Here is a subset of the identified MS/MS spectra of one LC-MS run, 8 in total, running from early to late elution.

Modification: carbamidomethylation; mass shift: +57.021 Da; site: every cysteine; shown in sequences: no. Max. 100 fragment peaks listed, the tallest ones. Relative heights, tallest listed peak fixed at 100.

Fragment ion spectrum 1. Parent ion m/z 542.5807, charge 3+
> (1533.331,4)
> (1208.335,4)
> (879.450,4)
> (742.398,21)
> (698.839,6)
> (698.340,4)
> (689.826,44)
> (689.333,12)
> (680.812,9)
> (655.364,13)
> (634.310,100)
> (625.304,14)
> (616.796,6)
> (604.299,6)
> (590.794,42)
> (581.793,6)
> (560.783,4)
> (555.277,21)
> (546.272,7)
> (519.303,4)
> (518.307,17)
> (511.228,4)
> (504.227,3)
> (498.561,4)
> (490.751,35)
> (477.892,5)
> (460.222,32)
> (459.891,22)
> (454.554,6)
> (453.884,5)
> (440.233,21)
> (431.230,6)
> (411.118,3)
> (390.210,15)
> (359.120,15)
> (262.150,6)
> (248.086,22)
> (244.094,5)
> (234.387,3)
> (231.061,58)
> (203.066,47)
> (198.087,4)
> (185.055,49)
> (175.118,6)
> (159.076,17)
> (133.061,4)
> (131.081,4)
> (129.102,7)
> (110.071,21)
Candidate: DDQSAETHSHKQSR
Certainty: 99%
Precursor error: +0.8 ppm; Matched intensity: 73%; Taxon: Homo sapiens; Observed mass: 1624.720 Da
Assigned peaks: 110.071 -> imm H | 131.081 -> internal SA-CO | 159.076 -> internal SA | 175.118 -> y1 | 203.066 -> a2 | 231.061 -> b2 | 244.094 -> internal DQ | 262.150 -> y2 | 359.120 -> b3 | 390.210 -> y3 | 431.230 -> y7-H2O^2 | 440.233 -> y7^2 | 490.751 -> y8^2 | 518.307 -> y4 | 546.272 -> y9-H2O^2 | 555.277 -> y9^2 | 581.793 -> y10-H2O^2 | 590.794 -> y10^2 | 625.304 -> y11-H2O^2 | 634.310 -> y11^2 | 655.364 -> y5 | 689.333 -> y12-H2O^2 | 689.826 -> y12-NH3^2 | 698.340 -> y12^2 | 698.839 -> y12^2 iso1 | 742.398 -> y6 | 879.450 -> y7

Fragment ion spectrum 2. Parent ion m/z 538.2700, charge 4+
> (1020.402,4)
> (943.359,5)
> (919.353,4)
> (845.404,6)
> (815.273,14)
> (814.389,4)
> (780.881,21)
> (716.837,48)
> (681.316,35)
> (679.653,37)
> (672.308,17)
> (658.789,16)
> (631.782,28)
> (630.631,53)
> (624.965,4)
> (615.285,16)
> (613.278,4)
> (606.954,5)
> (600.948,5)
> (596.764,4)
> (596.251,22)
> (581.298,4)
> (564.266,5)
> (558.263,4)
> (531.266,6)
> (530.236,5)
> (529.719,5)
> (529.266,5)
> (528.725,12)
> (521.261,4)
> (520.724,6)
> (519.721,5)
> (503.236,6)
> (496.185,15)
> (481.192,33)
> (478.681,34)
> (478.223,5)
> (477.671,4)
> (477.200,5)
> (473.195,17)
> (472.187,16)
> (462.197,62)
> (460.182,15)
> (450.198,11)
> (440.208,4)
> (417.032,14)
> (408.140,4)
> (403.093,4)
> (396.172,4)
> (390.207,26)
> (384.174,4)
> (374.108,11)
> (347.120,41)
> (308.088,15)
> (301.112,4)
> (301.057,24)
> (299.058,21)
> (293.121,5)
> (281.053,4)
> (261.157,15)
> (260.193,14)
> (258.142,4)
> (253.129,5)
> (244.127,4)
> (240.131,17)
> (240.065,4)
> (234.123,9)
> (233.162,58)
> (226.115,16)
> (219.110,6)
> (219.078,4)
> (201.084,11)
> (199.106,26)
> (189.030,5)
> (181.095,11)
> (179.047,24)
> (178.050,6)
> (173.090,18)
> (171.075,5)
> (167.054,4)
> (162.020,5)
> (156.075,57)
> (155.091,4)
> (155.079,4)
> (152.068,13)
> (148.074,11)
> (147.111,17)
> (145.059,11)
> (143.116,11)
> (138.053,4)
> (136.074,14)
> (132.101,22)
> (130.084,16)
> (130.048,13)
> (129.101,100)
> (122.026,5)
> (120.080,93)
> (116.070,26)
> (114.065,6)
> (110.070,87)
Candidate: LFAEEKAVADTRDQADGSRA
Certainty: 90%
Precursor error: +5.1 ppm; Matched intensity: 29%; Taxon: Homo sapiens; Observed mass: 2149.051 Da
Assigned peaks: 120.080 -> imm F | 233.162 -> a2 | 261.157 -> b2 | 390.207 -> y4 | 478.223 -> y14^3 | 529.266 -> b10-NH3^2 | 530.236 -> y10-NH3^2 | 558.263 -> y6-H2O | 606.954 -> y17^3 | 630.631 -> y18^3 | 631.782 -> y12^2 | 672.308 -> y13-H2O^2 | 679.653 -> y19^3 | 681.316 -> y13^2 | 716.837 -> y14^2 | 780.881 -> y15^2 | 814.389 -> b15-H2O^2 | 845.404 -> y16^2

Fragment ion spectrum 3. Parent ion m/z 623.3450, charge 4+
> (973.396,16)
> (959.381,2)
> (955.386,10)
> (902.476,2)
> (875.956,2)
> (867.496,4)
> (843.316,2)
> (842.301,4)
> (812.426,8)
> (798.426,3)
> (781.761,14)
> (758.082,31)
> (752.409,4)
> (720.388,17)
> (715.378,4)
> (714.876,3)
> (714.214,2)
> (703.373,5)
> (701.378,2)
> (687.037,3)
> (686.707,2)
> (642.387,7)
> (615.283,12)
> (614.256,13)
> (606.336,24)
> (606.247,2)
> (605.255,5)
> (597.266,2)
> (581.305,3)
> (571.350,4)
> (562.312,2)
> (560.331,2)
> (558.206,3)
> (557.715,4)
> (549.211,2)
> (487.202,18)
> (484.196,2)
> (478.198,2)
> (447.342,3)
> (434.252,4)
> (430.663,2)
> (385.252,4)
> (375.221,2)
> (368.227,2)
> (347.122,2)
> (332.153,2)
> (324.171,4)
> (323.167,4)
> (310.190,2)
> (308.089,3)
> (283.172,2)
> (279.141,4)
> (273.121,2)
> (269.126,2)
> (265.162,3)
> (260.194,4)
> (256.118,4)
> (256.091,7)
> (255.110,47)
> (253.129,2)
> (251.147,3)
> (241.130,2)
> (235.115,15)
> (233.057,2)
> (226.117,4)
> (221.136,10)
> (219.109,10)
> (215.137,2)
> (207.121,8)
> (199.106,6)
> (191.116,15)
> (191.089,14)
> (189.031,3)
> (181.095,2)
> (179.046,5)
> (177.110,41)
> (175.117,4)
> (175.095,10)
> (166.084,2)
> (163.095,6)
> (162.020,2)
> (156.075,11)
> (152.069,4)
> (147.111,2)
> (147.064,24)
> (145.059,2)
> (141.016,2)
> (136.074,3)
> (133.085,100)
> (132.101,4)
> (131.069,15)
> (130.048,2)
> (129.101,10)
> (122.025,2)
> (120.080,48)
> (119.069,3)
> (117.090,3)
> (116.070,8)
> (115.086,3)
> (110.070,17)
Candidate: FAITVRDVNERPPQPQASVPLR
Certainty: 90%
Precursor error: +0.2 ppm; Matched intensity: 23%; Taxon: Homo sapiens; Observed mass: 2489.351 Da
Assigned peaks: 120.080 -> imm F | 175.117 -> y1 | 191.116 -> a2 | 219.109 -> b2 | 323.167 -> internal PPQ | 368.227 -> y3-NH3 | 385.252 -> y3 | 434.252 -> y8^2 | 571.350 -> y5 | 642.387 -> y6 | 686.707 -> y18^3 | 687.037 -> y18^3 iso1 | 720.388 -> y19^3 | 758.082 -> y20^3 | 781.761 -> y21^3 | 812.426 -> b14^2 | 867.496 -> y8

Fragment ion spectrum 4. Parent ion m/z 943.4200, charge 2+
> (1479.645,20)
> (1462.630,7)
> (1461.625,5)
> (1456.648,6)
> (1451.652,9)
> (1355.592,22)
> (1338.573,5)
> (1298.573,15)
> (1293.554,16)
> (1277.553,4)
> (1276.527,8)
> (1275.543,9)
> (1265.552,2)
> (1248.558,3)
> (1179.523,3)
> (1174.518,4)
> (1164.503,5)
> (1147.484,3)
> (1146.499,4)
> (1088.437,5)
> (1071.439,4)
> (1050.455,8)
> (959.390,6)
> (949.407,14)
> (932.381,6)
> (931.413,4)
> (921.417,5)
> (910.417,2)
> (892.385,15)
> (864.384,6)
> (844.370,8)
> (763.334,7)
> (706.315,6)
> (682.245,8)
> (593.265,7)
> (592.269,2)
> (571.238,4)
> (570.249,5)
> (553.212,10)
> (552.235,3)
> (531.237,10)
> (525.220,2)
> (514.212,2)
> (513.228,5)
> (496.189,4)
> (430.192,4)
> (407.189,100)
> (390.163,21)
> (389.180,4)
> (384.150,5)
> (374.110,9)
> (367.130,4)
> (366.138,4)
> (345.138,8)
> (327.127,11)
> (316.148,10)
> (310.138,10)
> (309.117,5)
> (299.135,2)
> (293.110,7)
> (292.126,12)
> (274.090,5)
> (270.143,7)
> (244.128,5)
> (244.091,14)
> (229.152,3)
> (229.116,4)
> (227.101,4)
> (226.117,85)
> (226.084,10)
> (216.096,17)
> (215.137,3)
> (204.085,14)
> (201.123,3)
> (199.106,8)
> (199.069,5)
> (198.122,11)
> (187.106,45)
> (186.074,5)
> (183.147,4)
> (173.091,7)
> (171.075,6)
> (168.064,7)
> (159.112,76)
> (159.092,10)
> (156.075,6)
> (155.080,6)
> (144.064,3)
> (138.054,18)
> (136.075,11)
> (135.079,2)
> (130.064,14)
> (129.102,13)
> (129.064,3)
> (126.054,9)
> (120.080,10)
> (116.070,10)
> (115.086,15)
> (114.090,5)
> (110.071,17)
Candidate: SVENTGPLEDHNWPQY
Certainty: 99%
Precursor error: -1.3 ppm; Matched intensity: 66%; Taxon: Homo sapiens; Observed mass: 1884.825 Da
Assigned peaks: 110.071 -> imm H | 136.075 -> imm Y | 155.080 -> internal GP | 159.092 -> imm W | 159.112 -> a2 | 187.106 -> b2 | 198.122 -> internal PQ-CO | 201.123 -> internal VE-CO | 216.096 -> internal NT | 226.117 -> internal PQ | 229.116 -> internal VE | 244.091 -> internal EN | 292.126 -> y2-H2O | 293.110 -> y2-NH3 | 310.138 -> y2 | 316.148 -> b3 | 327.127 -> internal ENT-H2O | 345.138 -> internal ENT | 389.180 -> y3-H2O | 390.163 -> y3-NH3 | 407.189 -> y3 | 430.192 -> b4 | 513.228 -> b5-H2O | 514.212 -> b5-NH3 | 531.237 -> b5 | 553.212 -> internal DHNW | 570.249 -> b6-H2O | 571.238 -> b6-NH3 | 592.269 -> internal PLEDH | 593.265 -> y4 | 706.315 -> internal PLEDHN | 844.370 -> y6 | 910.417 -> b9-NH3 | 959.390 -> y7 | 1088.437 -> y8 | 1179.523 -> b11 | 1275.543 -> b12-H2O | 1276.527 -> b12-NH3 | 1293.554 -> b12 | 1298.573 -> y10 | 1338.573 -> y11-NH3 | 1355.592 -> y11 | 1451.652 -> a13 | 1456.648 -> y12 | 1461.625 -> b13-H2O | 1462.630 -> b13-NH3 | 1479.645 -> b13

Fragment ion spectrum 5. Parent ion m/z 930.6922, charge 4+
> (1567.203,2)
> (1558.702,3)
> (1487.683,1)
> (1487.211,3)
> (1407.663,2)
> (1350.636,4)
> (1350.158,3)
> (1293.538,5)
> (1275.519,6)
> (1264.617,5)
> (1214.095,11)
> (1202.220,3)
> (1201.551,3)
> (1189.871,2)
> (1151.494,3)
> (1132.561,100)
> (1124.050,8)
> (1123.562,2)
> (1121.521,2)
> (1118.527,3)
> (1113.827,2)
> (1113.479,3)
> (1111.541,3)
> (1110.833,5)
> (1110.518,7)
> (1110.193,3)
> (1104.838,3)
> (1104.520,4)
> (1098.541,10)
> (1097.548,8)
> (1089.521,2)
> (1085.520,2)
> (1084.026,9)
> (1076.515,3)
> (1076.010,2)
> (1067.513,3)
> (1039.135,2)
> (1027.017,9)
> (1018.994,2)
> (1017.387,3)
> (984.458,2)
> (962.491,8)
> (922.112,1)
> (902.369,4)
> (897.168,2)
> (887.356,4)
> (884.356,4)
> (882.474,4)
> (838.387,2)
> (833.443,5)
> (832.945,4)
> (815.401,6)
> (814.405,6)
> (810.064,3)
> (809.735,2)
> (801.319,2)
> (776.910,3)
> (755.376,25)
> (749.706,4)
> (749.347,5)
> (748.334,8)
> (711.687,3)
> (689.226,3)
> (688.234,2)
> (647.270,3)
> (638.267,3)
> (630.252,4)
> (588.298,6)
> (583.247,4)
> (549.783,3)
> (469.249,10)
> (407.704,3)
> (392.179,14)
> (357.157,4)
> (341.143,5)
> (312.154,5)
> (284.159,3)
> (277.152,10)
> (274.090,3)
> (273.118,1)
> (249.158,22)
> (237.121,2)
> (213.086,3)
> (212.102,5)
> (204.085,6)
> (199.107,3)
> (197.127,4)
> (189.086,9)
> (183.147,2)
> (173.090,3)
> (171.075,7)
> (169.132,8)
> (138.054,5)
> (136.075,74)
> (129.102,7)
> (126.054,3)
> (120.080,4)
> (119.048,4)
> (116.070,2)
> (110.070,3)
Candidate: IYDPVCGTDGNTYPNECVLCFENRKRQTSIL
Certainty: 90%
Precursor error: +5.9 ppm; Matched intensity: 67%; Taxon: Homo sapiens; Observed mass: 3718.740 Da
Assigned peaks: 120.080 -> imm F | 136.075 -> imm Y | 169.132 -> internal PV-CO | 171.075 -> internal TS-H2O | 189.086 -> internal TS | 197.127 -> internal PV | 212.102 -> internal PN | 213.086 -> internal DP | 249.158 -> a2 | 273.118 -> internal GNT | 277.152 -> b2 | 312.154 -> internal DPV | 341.143 -> internal PNE | 357.157 -> internal PVC | 392.179 -> b3 | 588.298 -> b5 | 630.252 -> internal PVCGTD | 748.334 -> b6 | 755.376 -> y18^3 | 809.735 -> y19^3 | 810.064 -> y19^3 iso1 | 832.945 -> y13^2 | 833.443 -> y13^2 iso1 | 882.474 -> y14^2 | 962.491 -> y15^2 | 1027.017 -> y16^2 | 1084.026 -> y17^2 | 1110.193 -> y28^3 | 1110.518 -> y28^3 iso1 | 1123.562 -> y18-H2O^2 | 1124.050 -> y18-NH3^2 | 1132.561 -> y18^2 | 1214.095 -> y19^2 | 1264.617 -> y20^2 | 1275.519 -> b12-H2O | 1293.538 -> b12 | 1350.158 -> y22^2 | 1407.663 -> y23^2

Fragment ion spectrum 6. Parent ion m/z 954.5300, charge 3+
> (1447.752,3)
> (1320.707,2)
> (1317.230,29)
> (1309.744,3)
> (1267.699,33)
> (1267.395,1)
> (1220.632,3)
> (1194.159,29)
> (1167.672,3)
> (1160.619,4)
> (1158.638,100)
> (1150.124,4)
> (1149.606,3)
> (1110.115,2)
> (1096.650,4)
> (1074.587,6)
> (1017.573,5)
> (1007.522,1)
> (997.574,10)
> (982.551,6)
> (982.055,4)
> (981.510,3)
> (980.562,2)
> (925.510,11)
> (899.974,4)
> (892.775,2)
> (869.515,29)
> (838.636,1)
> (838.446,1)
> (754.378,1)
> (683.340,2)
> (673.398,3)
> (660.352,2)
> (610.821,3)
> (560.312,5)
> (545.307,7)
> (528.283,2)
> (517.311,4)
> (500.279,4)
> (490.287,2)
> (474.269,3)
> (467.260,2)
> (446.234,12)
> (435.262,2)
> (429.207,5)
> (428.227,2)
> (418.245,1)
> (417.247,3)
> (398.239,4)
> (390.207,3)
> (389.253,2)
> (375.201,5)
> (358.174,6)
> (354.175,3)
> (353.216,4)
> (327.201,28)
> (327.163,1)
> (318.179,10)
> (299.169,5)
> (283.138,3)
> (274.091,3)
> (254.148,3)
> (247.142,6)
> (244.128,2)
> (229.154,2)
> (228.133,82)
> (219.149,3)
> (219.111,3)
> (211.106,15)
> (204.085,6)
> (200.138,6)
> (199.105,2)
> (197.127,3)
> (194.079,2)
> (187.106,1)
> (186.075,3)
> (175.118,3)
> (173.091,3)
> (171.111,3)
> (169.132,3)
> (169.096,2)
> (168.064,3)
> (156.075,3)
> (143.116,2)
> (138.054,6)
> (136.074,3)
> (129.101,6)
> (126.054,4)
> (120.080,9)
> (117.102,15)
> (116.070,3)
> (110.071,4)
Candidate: VQVFAPANALPARSEAAAVQPVIGISQR via the M+1 peak
Certainty: 90%
Matched intensity: 77%; Taxon: Homo sapiens; Observed mass: 2860.568 Da (M+1 peak)
Assigned peaks: 120.080 -> imm F | 143.116 -> internal AV-CO | 169.096 -> internal AP | 169.132 -> internal PV-CO | 171.111 -> internal AV | 175.118 -> y1 | 197.127 -> internal PV | 200.138 -> a2 | 211.106 -> b2-NH3 | 219.111 -> internal FA | 219.149 -> internal VF-CO | 228.133 -> b2 | 247.142 -> internal VF | 283.138 -> internal PAN | 299.169 -> internal NAL | 318.179 -> internal VFA | 327.201 -> b3 | 353.216 -> internal ALPA | 354.175 -> internal APAN | 375.201 -> internal QVF | 390.207 -> y3 | 435.262 -> y8^2 | 467.260 -> internal PANAL | 474.269 -> b4 | 490.287 -> y9-H2O^2 | 517.311 -> a5 | 528.283 -> b5-NH3 | 545.307 -> b5 | 560.312 -> y5 | 673.398 -> y6 | 838.446 -> b17-H2O^2 | 869.515 -> y8 | 925.510 -> y18^2 | 982.055 -> y19^2 | 982.551 -> y19^2 iso1 | 997.574 -> y9 | 1017.573 -> y20^2 | 1074.587 -> y21^2 | 1096.650 -> y10 | 1110.115 -> y22^2 | 1150.124 -> y23-NH3^2 | 1158.638 -> y23^2 | 1167.672 -> y11 | 1194.159 -> y24^2 | 1267.699 -> y25^2 | 1309.744 -> y13 | 1317.230 -> y26^2

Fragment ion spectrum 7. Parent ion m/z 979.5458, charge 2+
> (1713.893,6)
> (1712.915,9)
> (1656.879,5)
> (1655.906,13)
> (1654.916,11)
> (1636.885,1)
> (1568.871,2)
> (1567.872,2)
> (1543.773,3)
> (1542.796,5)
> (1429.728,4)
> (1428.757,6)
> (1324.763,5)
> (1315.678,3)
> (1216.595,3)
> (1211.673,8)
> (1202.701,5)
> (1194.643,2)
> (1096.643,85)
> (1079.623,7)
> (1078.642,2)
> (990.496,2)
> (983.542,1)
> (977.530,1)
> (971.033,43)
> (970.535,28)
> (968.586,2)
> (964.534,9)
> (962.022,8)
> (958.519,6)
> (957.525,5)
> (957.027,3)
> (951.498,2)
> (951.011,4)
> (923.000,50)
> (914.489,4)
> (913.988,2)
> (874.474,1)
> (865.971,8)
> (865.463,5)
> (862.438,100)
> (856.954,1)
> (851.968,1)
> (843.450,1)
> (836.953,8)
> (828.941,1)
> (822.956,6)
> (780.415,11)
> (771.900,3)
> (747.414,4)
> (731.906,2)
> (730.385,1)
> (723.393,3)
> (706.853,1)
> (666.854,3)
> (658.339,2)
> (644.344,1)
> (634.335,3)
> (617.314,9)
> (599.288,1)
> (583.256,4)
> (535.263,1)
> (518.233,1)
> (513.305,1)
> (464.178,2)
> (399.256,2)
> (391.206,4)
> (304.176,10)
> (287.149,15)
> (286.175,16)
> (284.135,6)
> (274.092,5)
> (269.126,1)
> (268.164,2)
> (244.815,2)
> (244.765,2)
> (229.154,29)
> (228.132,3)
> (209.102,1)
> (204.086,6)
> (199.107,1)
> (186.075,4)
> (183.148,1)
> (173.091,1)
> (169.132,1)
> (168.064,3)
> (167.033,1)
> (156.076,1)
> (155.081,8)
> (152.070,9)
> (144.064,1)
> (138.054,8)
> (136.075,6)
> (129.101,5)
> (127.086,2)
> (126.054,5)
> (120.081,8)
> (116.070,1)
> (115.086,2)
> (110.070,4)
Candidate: FRSGSVIDQSRVLNLGPI
Certainty: 99%
Precursor error: +1.3 ppm; Matched intensity: 70%; Taxon: Homo sapiens; Observed mass: 1957.077 Da
Assigned peaks: 120.081 -> imm F | 127.086 -> internal GP-CO | 155.081 -> internal GP | 228.132 -> internal LN | 229.154 -> y2 | 268.164 -> y3-H2O | 286.175 -> y3 | 287.149 -> b2-NH3 | 304.176 -> b2 | 391.206 -> b3 | 399.256 -> y4 | 513.305 -> y5 | 518.233 -> b5-NH3 | 535.263 -> b5 | 617.314 -> b11^2 | 634.335 -> b6 | 658.339 -> b12-NH3^2 | 666.854 -> b12^2 | 723.393 -> b13^2 | 730.385 -> b7-NH3 | 747.414 -> b7 | 771.900 -> b14-NH3^2 | 780.415 -> b14^2 | 836.953 -> b15^2 | 856.954 -> b16-NH3^2 | 862.438 -> b8 | 865.463 -> b16^2 | 865.971 -> b16^2 iso1 | 913.988 -> b17^2 | 968.586 -> y9 | 970.535 -> p-H2O^2 | 971.033 -> p-NH3^2 | 990.496 -> b9 | 1078.642 -> y10-H2O | 1079.623 -> y10-NH3 | 1096.643 -> y10 | 1194.643 -> y11-NH3 | 1211.673 -> y11 | 1216.595 -> b11-NH3 | 1315.678 -> b12-NH3 | 1324.763 -> y12 | 1428.757 -> b13-NH3 | 1542.796 -> b14-NH3 | 1567.872 -> y15 | 1568.871 -> y15 iso1 | 1636.885 -> y16-H2O | 1654.916 -> y16 | 1655.906 -> b15-NH3 | 1712.915 -> b16-NH3

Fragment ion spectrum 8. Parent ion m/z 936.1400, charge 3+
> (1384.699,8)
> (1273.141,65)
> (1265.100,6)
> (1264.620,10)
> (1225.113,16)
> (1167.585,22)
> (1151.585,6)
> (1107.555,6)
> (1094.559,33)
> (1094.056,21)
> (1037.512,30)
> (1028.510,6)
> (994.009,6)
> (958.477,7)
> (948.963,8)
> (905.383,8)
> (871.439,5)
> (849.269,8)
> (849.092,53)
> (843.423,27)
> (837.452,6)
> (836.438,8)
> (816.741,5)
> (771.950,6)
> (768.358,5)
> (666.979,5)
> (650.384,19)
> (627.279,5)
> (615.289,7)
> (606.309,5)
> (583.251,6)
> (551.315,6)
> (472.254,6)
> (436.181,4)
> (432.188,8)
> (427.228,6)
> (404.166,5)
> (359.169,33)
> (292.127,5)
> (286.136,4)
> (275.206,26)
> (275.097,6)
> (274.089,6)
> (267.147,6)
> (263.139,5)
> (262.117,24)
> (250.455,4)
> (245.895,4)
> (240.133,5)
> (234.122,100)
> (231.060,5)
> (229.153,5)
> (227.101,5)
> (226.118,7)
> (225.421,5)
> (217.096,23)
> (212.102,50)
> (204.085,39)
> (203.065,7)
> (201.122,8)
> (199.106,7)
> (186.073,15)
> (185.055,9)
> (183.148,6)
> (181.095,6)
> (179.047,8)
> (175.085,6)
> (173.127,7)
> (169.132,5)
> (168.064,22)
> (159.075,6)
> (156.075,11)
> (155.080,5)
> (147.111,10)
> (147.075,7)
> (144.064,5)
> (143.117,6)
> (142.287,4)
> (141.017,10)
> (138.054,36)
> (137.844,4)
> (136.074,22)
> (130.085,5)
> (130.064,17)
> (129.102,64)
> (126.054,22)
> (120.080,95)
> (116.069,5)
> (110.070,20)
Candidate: NFPNFLSACDKKGTNYLADVFEKK
Certainty: 90%
Precursor error: +6.6 ppm; Matched intensity: 59%; Taxon: Homo sapiens; Observed mass: 2805.398 Da
Assigned peaks: 120.080 -> imm F | 129.102 -> y1-H2O | 130.085 -> y1-NH3 | 136.074 -> imm Y | 147.111 -> y1 | 159.075 -> internal SA | 173.127 -> internal LS-CO | 201.122 -> internal LS | 212.102 -> internal PN | 234.122 -> a2 | 262.117 -> b2 | 275.206 -> y2 | 286.136 -> internal ADV | 359.169 -> b3 | 432.188 -> internal LSAC | 436.181 -> internal GTNY | 472.254 -> internal PNFL | 551.315 -> y4 | 650.384 -> y5 | 816.741 -> y21^3 | 836.438 -> y7 | 849.092 -> y22^3 | 958.477 -> y16^2 | 1028.510 -> y18-H2O^2 | 1037.512 -> y18^2 | 1094.056 -> y19^2 | 1094.559 -> y19^2 iso1 | 1167.585 -> y20^2 | 1264.620 -> y22-NH3^2 | 1273.141 -> y22^2 | 1384.699 -> y12

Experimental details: Source organism: Homo sapiens. The sample: material: urine; clinical group: healthy; extract: endogenous peptide fraction (ultrafiltrate); fraction: fraction 7-9; method: LC-MS/MS, Q Exactive. Peptide fragmentation: HCD.